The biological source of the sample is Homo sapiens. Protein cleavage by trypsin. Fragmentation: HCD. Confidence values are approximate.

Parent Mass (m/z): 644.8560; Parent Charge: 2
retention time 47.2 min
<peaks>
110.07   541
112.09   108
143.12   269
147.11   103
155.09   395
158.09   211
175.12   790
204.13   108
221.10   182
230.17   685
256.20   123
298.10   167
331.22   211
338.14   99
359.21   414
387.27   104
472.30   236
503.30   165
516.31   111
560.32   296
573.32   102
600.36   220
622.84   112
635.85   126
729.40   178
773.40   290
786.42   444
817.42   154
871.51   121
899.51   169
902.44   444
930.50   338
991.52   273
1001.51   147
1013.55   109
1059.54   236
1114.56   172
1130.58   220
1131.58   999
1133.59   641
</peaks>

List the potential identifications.
- (tmt)-EIQEGLNTR	secure

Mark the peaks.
{"175.12": "y1", "503.30": "y4", "560.32": "y5", "817.42": "y7", "930.50": "y8", "359.21": "b1", "472.30": "b2", "600.36": "b3", "729.40": "b4", "786.42": "b5", "899.51": "b6", "1013.55": "b7", "158.09": "y1-NH3", "331.22": "a1", "871.51": "a6", "635.85": "precursor-H2O++", "112.09": "imm R-NH3", "230.17": "cleaved tag"}

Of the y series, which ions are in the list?
y1, y4, y5, y7 and y8.

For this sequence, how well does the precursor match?
Theoretical m/z = 644.8566, thus error = -0.9 ppm.